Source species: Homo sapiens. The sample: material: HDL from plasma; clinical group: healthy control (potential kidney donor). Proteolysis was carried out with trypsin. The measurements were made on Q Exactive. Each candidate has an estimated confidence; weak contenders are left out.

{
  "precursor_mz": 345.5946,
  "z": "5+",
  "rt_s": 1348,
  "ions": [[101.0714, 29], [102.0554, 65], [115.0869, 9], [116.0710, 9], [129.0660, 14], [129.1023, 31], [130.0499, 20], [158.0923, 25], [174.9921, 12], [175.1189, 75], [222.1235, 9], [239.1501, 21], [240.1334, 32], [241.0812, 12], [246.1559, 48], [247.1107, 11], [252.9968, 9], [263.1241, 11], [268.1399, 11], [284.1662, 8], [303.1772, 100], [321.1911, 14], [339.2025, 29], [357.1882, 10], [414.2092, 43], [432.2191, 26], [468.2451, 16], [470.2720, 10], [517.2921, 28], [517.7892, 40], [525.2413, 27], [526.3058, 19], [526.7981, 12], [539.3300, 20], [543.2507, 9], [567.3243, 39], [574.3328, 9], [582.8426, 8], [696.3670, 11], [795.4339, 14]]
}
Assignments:
175.12,y1
246.16,y2
303.18,y3
432.22,y4
526.31,b9++
582.84,b10++
158.09,y1-NH3
414.21,y4-H2O
543.25,y5-NH3
239.15,b2-H2O
240.13,b2-NH3
339.20,b3-NH3
468.25,b4-NH3
517.79,b9-NH3++
574.33,b10-NH3++
101.07,a1
129.07,int GA
357.19,int RAE
470.27,int LRAE
567.32,int PLRAE
102.06,imm. E
Likeliest peptide: QKVEPLRAELQEGAR
Conf.: 90%
Formula: C73H126N24O24
Monoisotopic mass: 1722.9377 Da
Share of listed intensity explained: 70%
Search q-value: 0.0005
From protein: Apolipoprotein A-I (APOA1, P02647)
Protein positions: 141-155
Measured neutral mass: 1722.937 Da